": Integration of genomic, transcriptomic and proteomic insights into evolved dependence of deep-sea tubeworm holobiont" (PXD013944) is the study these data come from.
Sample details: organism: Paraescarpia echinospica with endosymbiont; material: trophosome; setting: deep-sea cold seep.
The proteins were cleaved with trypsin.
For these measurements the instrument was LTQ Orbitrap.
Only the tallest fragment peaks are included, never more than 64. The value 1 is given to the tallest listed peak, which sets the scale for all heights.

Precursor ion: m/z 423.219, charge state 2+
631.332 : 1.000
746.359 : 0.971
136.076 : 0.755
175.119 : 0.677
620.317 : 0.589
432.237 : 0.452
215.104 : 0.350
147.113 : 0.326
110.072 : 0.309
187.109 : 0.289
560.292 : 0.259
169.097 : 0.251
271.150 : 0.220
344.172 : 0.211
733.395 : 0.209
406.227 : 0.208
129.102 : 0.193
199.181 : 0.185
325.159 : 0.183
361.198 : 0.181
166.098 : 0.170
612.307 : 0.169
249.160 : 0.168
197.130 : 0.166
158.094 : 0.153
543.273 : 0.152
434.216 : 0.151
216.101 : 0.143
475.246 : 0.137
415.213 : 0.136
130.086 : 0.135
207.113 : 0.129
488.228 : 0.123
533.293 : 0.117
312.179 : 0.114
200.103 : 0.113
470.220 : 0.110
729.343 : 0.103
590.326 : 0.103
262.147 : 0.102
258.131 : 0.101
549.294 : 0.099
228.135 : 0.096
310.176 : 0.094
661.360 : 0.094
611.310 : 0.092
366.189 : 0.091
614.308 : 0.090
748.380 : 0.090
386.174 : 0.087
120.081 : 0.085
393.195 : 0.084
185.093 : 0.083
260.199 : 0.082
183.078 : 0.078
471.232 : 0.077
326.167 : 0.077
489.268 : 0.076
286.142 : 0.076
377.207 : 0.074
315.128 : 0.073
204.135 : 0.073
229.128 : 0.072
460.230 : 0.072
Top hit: VDAQAWR (0.99)
Modifications: none | Elemental formula: C37H56N12O11 | Bond coverage: 6 of 6 | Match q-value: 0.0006 | Measured neutral mass: 844.423 Da | Order not shown by the fragments: none
Ion assignments: 158.094 [y1-NH3], 175.119 [y1], 187.109 [a2], 200.103 [int. AQ], 215.104 [b2], 286.142 [b3], 315.128 [int. DAQ], 344.172 [y2-NH3], 361.198 [y2], 415.213 [y3-NH3], 432.237 [y3], 543.273 [y4-NH3], 560.292 [y4], 614.308 [y5-NH3], 631.332 [y5], 729.343 [y6-NH3], 746.359 [y6]